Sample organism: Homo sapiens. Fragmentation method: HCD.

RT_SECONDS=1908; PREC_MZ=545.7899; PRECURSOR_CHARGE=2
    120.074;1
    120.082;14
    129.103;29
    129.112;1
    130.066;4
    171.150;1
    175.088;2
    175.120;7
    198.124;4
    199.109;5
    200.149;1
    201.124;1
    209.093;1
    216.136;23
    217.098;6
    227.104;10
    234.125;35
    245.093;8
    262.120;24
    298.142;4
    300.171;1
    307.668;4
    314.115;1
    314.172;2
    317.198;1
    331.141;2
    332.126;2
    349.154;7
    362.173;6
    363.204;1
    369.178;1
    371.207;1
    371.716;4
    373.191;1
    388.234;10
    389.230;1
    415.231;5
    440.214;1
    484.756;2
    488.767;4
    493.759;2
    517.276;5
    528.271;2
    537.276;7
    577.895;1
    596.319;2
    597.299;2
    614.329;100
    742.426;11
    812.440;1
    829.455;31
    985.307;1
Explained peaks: 120.082 immonium F, 175.120 y1, 198.124 SK-H2O internal, 199.109 PE-CO internal, 209.093 PE-H2O internal, 216.136 SK internal, 227.104 PE internal, 234.125 a2, 245.093 b2-NH3, 262.120 b2, 298.142 PEA internal, 300.171 y3-NH3, 307.668 y6++, 317.198 y3, 331.141 b3-H2O, 332.126 b3-NH3, 349.154 b3, 363.204 y7-NH3++, 369.178 PEAA internal, 371.207 y4-NH3, 371.716 y7++, 388.234 y4, 415.231 y8++, 440.214 PEAAA internal, 488.767 y9++, 517.276 y5, 537.276 precursor-NH3++, 596.319 y6-H2O, 597.299 y6-NH3, 614.329 y6, 742.426 y7, 829.455 y8
Best match: NFSKPEAAAR, 0.99
Mods: none | Elemental formula: C47H75N15O15 | Explained intensity: 83% | Bond coverage: 8 of 9 | From protein: Calcipressin-3 (RCAN3, Q9UKA8) | Location: 93-102 | Taxon: Homo sapiens